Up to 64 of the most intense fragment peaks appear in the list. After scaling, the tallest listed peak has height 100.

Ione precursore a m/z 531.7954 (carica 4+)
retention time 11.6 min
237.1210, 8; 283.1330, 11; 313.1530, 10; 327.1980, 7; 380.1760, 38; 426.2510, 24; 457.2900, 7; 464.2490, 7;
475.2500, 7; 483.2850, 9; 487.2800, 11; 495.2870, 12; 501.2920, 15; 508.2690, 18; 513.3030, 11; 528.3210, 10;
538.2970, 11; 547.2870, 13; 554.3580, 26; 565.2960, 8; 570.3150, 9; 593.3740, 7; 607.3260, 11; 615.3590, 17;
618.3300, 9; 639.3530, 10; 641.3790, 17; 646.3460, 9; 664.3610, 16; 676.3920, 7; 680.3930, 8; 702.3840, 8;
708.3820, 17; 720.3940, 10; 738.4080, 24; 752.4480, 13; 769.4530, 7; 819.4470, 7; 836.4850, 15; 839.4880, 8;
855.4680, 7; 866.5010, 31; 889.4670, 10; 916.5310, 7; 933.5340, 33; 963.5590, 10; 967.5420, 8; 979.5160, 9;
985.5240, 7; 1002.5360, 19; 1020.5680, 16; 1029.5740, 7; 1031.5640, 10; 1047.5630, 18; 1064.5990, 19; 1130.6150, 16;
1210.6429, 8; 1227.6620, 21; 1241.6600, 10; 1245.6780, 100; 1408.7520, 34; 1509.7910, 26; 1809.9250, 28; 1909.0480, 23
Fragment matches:
* 283.1330 = y2
* 380.1760 = y3
* 508.2690 = y4
* 607.3260 = y5
* 708.3820 = y6
* 836.4850 = y7
* 933.5340 = y8
* 1020.5680 = y9
* 1245.6780 = y11
* 1408.7520 = y12
* 1509.7910 = y13
* 819.4470 = y14++
* 570.3150 = y15+++
* 1809.9250 = y16
* 1909.0480 = y17
* 487.2800 = b5
* 615.3590 = b6
* 916.5310 = y8-NH3
* 1002.5360 = y9-H2O
* 1130.6150 = y10-H2O
* 1227.6620 = y11-H2O
* 963.5590 = b18-NH3++
* 313.1530 = int. PQS
* 327.1980 = int. PKT
* 464.2490 = int. AKTY
* 538.2970 = int. PQSPK
* 554.3580 = int. PKTVK
Leading candidate: SKVTAKTYPQSPKTVKPTY (99%)
Chemical formula: C97H158N24O29; Theoretical neutral mass: 2123.1627 Da; Precursor error: -4.8 ppm; Share of listed intensity explained: 57%; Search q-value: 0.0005; Protein: MAP7 domain-containing protein 2 (Map7d2, D4A4L4); Position in protein: 320-338; Observed mass: 2123.152 Da

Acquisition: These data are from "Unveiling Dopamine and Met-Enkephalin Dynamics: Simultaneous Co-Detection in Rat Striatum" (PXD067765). Sample organism: Rattus norvegicus. Recorded for this sample: material: striatal slice releasate; extract: C18 microbead capture. The peptides were analyzed without enzymatic digestion. The peptides were measured on timsTOF Pro 2.